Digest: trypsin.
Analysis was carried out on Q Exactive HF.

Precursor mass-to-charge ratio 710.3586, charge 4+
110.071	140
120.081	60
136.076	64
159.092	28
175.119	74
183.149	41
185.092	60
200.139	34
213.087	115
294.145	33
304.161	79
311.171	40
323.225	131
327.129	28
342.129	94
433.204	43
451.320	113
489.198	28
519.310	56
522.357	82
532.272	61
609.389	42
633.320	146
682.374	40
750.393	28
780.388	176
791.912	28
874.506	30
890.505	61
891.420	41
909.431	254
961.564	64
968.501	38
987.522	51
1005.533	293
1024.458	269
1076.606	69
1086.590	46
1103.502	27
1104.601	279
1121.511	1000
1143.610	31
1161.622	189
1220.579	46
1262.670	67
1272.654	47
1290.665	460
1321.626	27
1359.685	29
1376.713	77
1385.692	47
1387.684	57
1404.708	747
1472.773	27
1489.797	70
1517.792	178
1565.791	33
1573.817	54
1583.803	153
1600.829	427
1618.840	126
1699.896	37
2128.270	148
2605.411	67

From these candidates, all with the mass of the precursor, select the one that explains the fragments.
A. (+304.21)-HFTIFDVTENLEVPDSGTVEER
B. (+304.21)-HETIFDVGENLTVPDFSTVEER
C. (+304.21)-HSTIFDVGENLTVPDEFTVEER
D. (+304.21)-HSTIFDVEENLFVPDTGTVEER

The peptide is (+304.21)-HSTIFDVGENLTVPDEFTVEER (C).

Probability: 0.99
Ion assignments:
110.071	H immonium
120.081	F immonium
175.119	y(1)
185.092	internal PD-CO
213.087	internal PD
304.161	y(2)
342.129	internal PDE
433.204	y(3)
489.198	internal PDEF
532.272	y(4)
633.320	y(5)
750.393	b(11)-H2O(2+)
780.388	y(6)
890.505	b(5)
891.420	y(7)-H2O
909.431	y(7)
987.522	b(6)-H2O
1005.533	b(6)
1024.458	y(8)
1076.606	a(7)
1086.590	b(7)-H2O
1103.502	y(9)-H2O
1104.601	b(7)
1121.511	y(9)
1143.610	b(8)-H2O
1161.622	b(8)
1220.579	y(10)
1262.670	a(9)
1272.654	b(9)-H2O
1290.665	b(9)
1321.626	y(11)
1376.713	a(10)
1387.684	b(10)-NH3
1404.708	b(10)
1489.797	a(11)
1517.792	b(11)
1600.829	b(12)-H2O
1618.840	b(12)
1699.896	b(13)-H2O